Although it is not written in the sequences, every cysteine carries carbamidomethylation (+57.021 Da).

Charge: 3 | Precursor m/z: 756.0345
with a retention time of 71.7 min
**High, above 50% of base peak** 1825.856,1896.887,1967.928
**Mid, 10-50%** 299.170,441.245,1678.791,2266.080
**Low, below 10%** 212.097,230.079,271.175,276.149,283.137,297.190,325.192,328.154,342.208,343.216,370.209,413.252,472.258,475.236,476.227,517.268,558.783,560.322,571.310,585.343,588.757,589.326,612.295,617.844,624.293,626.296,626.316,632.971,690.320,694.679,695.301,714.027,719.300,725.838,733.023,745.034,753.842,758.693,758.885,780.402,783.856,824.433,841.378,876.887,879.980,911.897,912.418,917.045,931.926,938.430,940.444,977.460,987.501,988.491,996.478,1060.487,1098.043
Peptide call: AGGIAAFIDAEHAFDRNYAEK [confident]
Modifications: none
Chemical formula: C101H148N28O32
Precursor mass error: +0.1 ppm
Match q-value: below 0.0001
Protein: Protein RecA (recA, A0A1J7CBC5)
Protein positions: 88-108
Protein's organism: Flavobacterium johnsoniae
Observed mass: 2265.082 Da
Stretches of unproven order: G2-I4, I8-D9, E11-D15, N17-E20
Peaks accounted for: y17 1967.928, y15 1825.856, y16 1896.887, y14 1678.791, b4 299.170, b6 441.245, precursor 2266.080, a4 271.175, b5 370.209, y20++ 1098.043, y5 624.293, a6 413.252, y12++ 725.838, y6 780.402, y11++ 690.320, y16-NH3++ 940.444, b20++ 1060.487

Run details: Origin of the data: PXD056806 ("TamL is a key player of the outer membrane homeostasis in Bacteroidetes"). Taxonomy: Flavobacterium johnsoniae. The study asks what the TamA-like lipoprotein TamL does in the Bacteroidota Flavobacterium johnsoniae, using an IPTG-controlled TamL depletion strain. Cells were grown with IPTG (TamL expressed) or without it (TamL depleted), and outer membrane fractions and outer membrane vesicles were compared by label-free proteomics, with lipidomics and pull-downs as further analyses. The sample: medium: CYE medium. The digest was prepared with trypsin. Spectra from timsTOF Pro.